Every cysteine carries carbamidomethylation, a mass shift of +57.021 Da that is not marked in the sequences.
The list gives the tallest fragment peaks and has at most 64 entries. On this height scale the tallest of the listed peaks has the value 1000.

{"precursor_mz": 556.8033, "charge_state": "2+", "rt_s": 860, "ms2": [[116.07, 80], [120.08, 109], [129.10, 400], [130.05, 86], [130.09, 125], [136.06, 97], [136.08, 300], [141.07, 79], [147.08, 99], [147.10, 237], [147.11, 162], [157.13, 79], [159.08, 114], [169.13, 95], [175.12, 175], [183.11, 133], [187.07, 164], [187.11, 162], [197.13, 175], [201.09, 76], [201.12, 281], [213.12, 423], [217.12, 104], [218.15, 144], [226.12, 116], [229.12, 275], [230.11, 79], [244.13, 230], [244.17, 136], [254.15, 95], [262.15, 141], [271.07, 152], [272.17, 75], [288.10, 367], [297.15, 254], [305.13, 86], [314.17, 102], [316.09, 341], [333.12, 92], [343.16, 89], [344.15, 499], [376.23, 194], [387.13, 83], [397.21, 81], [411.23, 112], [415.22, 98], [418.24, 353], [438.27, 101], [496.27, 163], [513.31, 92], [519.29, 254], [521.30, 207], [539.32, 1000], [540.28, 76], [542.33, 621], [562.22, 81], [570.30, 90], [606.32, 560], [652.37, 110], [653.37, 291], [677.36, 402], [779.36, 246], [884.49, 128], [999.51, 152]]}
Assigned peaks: y1 +K 147.11, y5 542.33, y8 +DVQ 884.49, y9 +D 999.51, b2 +LD 229.12, b3 +D 344.15, y1-H2O 129.10, y1-NH3 130.09, y6-NH3 653.37, a2 201.12, QPA internal 297.15, DVQ internal 343.16
Peptide call: LDDVQPAQVK (0.99)
Modifications: none
Molecular formula: C48H81N13O17
Calculated mass: 1111.5873 Da
Share of listed intensity explained: 26%

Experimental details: The sample was digested using trypsin. MS2 spectra: HCD, acquired on Orbitrap Exploris 240.